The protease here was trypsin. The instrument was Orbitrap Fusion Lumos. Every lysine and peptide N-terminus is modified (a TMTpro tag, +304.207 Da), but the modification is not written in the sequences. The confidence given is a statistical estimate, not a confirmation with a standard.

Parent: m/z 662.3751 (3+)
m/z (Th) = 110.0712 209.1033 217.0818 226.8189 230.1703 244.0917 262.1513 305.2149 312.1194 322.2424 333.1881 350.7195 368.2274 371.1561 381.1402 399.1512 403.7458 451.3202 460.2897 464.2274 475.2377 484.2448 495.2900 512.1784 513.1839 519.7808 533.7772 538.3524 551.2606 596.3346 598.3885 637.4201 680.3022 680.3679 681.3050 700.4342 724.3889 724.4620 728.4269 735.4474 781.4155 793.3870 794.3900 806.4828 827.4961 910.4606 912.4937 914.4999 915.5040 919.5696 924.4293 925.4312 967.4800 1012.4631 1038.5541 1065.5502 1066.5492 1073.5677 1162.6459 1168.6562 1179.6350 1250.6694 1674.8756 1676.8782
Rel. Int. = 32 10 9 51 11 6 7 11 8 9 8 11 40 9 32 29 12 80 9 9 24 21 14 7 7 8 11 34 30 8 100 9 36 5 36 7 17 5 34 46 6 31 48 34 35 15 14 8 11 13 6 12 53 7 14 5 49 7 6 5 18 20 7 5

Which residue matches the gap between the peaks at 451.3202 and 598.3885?
Subtraction gives 147.0683, which matches the residue mass of phenylalanine (F) (147.0684).

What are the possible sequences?
W(+3.99)TQGEGVIAHFK
Assignment confidence: very likely, 90%

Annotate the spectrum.
110.07,imm(H)
209.10,int(AH)
244.09,int(GEG)
305.21,intact tag
368.23,y3^2+
403.75,y4^2+
451.32,y1
460.29,y5^2+
495.29,b1
596.33,b2
598.39,y2
724.39,b3
735.45,y3
781.42,b4
806.48,y4
910.46,b5
919.57,y5
967.48,b6
1038.55,a7
1066.55,b7
1179.64,b8
1250.67,b9

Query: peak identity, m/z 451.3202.
The ion y1 gives the peak at m/z 451.3202; it corresponds to the last residue (K), charge 1+.

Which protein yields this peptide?
Cytochrome c domain-containing protein (Bd0284, Q6MR17), residues 115 to 126.